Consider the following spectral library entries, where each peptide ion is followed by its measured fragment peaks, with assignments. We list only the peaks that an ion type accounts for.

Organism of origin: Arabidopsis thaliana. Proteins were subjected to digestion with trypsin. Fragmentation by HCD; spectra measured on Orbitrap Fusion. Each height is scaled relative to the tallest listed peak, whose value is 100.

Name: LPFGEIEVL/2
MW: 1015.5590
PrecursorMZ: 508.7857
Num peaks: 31
84.044 8 imm E-H2O
86.096 100 imm L/I
102.055 18 imm E
120.081 6 imm F
132.102 94 y1
183.149 7 a2
211.144 8 b2
217.133 9 int PF-CO
231.170 24 y2
243.134 7 int EI
245.128 9 int PF
300.156 4 int GEI
302.150 11 int PFG
334.141 6 int FGE
342.204 5 y3-H2O
358.212 5 b3
415.235 6 b4
429.199 5 int GEIE
431.193 48 int PFGE
516.283 16 a5
526.266 9 b5-H2O
544.277 54 b5
629.367 19 a6
639.346 3 b6-H2O
657.361 34 b6
673.320 44 int PFGEIE
758.409 15 a7
768.390 4 b7-H2O
786.403 56 b7
857.479 5 a8
885.474 5 b8
ID confidence: near certain

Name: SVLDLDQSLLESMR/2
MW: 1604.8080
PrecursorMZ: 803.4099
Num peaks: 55
101.071 1 imm Q
159.113 76 a2
175.119 13 y1
183.112 2 int SL-H2O
187.108 68 b2
201.123 10 int SL
227.175 3 int LL
229.118 25 int LD
244.092 3 int DQ
282.182 3 b3-H2O
296.197 3 int SLL-H2O
300.192 10 b3
306.159 6 y2
314.207 2 int SLL
328.186 4 int VLD
342.202 4 int LDL
344.145 6 int DLD
357.177 3 int LDQ
376.165 2 y3-NH3
393.192 33 y3
397.208 10 b4-H2O
415.219 26 b4
444.206 2 int LDQS
457.229 9 int LDLD
472.205 2 int DLDQ
473.242 2 y8-H2O++
500.307 4 a5
504.223 2 y4-H2O
505.207 1 y4-NH3
510.291 3 b5-H2O
522.235 28 y4
528.304 3 b5
625.318 2 b6-H2O
635.317 36 y5
643.328 3 b6
701.361 2 y12-H2O++
748.401 27 y6
771.392 1 b7
817.421 3 y7-H2O
835.433 55 y7
840.406 3 b8-H2O
858.421 2 b8
945.481 6 y8-H2O
946.464 19 y8-NH3
963.490 61 y8
1060.508 5 y9-H2O
1061.495 8 y9-NH3
1078.517 100 y9
1173.590 3 y10-H2O
1191.600 49 y10
1288.612 4 y11-H2O
1289.599 3 y11-NH3
1306.625 67 y11
1401.694 2 y12-H2O
1419.708 31 y12
ID confidence: near certain